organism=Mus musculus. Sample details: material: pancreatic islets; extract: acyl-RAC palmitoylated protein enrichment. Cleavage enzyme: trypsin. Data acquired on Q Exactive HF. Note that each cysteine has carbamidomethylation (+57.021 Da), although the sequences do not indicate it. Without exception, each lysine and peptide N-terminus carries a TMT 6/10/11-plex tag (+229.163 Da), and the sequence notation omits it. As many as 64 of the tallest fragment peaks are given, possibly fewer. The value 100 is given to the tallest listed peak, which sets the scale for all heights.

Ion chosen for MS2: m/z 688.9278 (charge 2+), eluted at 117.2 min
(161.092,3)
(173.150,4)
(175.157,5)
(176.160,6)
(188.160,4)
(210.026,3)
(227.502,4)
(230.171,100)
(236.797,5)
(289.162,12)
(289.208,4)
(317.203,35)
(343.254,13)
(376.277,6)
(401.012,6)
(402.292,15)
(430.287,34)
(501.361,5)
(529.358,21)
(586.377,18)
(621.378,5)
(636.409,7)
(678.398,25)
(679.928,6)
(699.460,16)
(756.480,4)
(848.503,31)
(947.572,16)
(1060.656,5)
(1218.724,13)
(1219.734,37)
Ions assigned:
y4	621.378
y5	678.398
y7	848.503
y8	947.572
y9	1060.656
b1	317.203
b2	430.287
b3	529.358
b4	586.377
b5	699.460
b6	756.480
b9++	636.409
a1	289.208
a2	402.292
a3	501.361
parent-H2O++	679.928
tag ion	230.171
Proposed sequence: SLVGLGGTKS
ID confidence: 0.99
Alternatives: none
Molecular formula: C55[13C]8H111N13[15N]2O18; Monoisotopic mass: 1375.8441 Da; Precursor mass error: -2.2 ppm; Matched intensity: 74%; Cleavages seen: 7 of 9; Protein: Keratin, type II cytoskeletal 2 epidermal (KRT2, P35908); Location: 62-71; Organism: Homo sapiens